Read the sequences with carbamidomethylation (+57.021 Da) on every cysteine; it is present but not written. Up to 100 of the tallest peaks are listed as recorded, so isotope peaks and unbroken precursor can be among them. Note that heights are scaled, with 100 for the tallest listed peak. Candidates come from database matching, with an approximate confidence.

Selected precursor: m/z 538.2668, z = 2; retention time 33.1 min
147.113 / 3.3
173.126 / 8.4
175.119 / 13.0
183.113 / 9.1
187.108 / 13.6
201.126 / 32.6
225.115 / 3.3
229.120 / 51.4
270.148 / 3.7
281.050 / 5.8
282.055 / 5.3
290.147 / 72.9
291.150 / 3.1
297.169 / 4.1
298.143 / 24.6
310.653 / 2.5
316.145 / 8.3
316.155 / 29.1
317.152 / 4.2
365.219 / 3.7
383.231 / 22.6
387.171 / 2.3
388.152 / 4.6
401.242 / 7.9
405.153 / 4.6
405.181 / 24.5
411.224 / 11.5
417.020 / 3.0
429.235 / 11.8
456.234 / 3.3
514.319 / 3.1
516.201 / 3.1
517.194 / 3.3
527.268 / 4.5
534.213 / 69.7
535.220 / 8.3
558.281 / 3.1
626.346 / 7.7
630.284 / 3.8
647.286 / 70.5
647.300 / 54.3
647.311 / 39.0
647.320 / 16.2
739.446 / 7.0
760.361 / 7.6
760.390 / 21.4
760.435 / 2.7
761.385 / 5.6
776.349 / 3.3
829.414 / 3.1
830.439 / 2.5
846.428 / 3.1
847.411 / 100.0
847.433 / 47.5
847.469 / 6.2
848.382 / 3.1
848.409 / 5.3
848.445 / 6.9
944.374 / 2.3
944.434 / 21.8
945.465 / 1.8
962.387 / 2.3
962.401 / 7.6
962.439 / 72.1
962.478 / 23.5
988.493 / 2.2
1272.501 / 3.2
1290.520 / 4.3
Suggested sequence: LDSIELDDR - 99%
Mods: none
Molecular formula: C44H74N12O19
Calculated mass: 1074.5193 Da
Mass error: -0.3 ppm
Matched intensity: 54%
Bonds covered: 8 of 8
Residues the ladder does not order: none
Annotation: 175.119 = y1, 201.126 = a2, 229.120 = b2, 290.147 = y2, 291.150 = y2 isotope, 298.143 = b3-H2O, 316.155 = b3, 387.171 = y3-H2O, 388.152 = y3-NH3, 401.242 = a4, 405.181 = y3, 411.224 = b4-H2O, 429.235 = b4, 558.281 = b5, 630.284 = y5-NH3, 647.300 = y5, 760.390 = y6, 829.414 = y7-H2O, 847.411 = y7, 944.434 = y8-H2O, 962.439 = y8

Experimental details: Proteolytic enzyme: trypsin. For these measurements the instrument was Orbitrap Fusion.